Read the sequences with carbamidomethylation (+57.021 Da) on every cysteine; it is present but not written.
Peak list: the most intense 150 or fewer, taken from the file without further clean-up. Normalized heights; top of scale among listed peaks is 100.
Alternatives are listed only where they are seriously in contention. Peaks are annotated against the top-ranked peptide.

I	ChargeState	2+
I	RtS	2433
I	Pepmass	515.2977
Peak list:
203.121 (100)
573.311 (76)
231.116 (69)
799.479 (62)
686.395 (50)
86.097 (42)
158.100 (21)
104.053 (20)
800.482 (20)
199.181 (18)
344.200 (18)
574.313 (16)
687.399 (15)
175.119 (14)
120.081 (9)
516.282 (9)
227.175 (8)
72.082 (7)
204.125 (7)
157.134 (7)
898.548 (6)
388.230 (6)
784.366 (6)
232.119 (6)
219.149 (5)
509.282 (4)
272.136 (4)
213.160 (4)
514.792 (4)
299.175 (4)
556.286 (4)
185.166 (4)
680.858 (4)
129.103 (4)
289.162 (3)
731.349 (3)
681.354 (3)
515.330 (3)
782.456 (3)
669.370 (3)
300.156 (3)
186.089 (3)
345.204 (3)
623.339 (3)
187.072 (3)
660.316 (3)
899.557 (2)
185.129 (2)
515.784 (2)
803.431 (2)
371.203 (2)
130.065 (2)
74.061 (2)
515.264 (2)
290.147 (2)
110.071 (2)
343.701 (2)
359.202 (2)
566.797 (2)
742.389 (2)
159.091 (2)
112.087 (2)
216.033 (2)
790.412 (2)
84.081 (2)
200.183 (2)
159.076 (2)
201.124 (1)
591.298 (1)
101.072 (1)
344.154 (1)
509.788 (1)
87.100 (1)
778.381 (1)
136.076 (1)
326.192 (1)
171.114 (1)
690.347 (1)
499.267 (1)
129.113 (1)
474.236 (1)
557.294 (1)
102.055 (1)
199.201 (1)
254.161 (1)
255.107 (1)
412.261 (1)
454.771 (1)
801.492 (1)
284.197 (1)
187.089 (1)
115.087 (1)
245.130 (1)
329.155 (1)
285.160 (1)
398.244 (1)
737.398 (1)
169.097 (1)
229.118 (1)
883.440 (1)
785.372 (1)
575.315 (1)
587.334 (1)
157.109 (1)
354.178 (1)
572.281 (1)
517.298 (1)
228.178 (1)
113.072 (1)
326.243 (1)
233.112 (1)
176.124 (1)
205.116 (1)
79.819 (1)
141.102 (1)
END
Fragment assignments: 175.12 -> y1 +R; 289.16 -> y2 +N; 388.23 -> y3 +V; 573.31 -> y5 +GQ; 686.40 -> y6 +L; 343.70 -> y6^2; 799.48 -> y7 +L; 898.55 -> y8 +V; 231.12 -> b2 +MV; 344.20 -> b3 +L; 157.11 -> y1-H2O; 272.14 -> y2-NH3; 371.20 -> y3-NH3; 499.27 -> y4-NH3; 556.29 -> y5-NH3; 669.37 -> y6-NH3; 782.46 -> y7-NH3; 326.19 -> b3-H2O; 203.12 -> a2; 171.11 -> internal-LG; 185.17 -> internal-VL-CO; 186.09 -> internal-GQ; 199.18 -> internal-LL-CO; 213.16 -> internal-VL; 227.18 -> internal-LL; 284.20 -> internal-LLG; 326.24 -> internal-VLL; 72.08 -> imm(V); 86.10 -> imm(L/I); 101.07 -> imm(Q); 104.05 -> imm(M); 112.09 -> imm(R-NH3); 129.11 -> imm(R); 87.10 -> imm(L/I) 13C; 176.12 -> y1 13C; 200.18 -> internal-LL-CO 13C; 204.13 -> a2 13C; 228.18 -> internal-LL 13C; 232.12 -> b2 13C; 345.20 -> b3 13C; 557.29 -> y5-NH3 13C; 574.31 -> y5 13C; 575.32 -> y5 13C2; 687.40 -> y6 13C; 800.48 -> y7 13C; 801.49 -> y7 13C2; 899.56 -> y8 13C
Peptide: MVLLGQVNR (0.99)
Modified residues: none | Calculated monoisotopic mass: 1028.5801 Da | Precursor error: +0.7 ppm | Matched intensity: 80% | Bond coverage: 7 of 8 | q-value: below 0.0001 | Observed mass: 1028.581 Da

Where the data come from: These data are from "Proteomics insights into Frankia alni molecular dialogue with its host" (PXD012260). Taxon: Frankia alni ACN14a. Sample conditions: strain: ACN14a. Enzyme: trypsin. Spectra were acquired on Q Exactive.